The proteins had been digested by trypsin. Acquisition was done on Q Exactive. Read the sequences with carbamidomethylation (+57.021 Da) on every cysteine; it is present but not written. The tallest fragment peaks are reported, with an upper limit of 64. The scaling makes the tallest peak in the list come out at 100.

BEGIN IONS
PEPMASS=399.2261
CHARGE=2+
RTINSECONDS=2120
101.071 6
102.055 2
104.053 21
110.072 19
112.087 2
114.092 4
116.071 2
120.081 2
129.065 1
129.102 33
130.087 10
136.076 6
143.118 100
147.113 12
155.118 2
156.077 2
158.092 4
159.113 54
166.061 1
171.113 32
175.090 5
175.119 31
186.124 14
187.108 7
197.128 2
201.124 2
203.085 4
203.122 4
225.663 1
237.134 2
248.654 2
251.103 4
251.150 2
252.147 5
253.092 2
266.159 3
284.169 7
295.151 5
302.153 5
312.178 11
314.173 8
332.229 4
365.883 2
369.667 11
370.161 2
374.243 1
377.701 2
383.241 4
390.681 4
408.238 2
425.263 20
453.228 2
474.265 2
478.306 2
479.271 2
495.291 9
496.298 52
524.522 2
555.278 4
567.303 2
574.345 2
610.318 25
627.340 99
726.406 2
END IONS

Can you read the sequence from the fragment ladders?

With a charge of 2+, the precursor at m/z 399.2261 amounts to 796.438 Da as a neutral molecule.

y ladder from the C-terminus, baseline water + proton = 19.018:
y1 175.119: +156.101 = R
y2 312.178: +137.059 = H
y3 425.263: +113.085 = L/I
y4 496.298: +71.035 = A
y5 627.340: +131.042 = M
y6 726.406: +99.066 = V
Taking the last y ion from MH+ leaves 71.04 = A

The b ions, taken from the N-terminus, build up from a proton (1.007):
b2 171.113: +170.106 = possibly A + V, or G + L/I (order not shown)
b3 302.153: +131.040 = M

The match is AVMALHR (calculated mass 796.438 Da). The masses do not tell L from I, so that choice is not read from the ladders.

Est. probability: 99%
Fragment ions: imm(M) = 104.053, imm(H) = 110.072, imm(R-NH3) = 112.087, a2 = 143.118, y1-NH3 = 158.092, b2 = 171.113, internal-MA-CO = 175.090, y1 = 175.119, internal-MA = 203.085, y4++ = 248.654, internal-LH = 251.150, y2-NH3 = 295.151, b3 = 302.153, y2 = 312.178, y5++ = 314.173, y3-NH3 = 408.238, y3 = 425.263, internal-MALH = 453.228, y4-NH3 = 479.271, y4 = 496.298, y5-NH3 = 610.318, y5 = 627.340, y6 = 726.406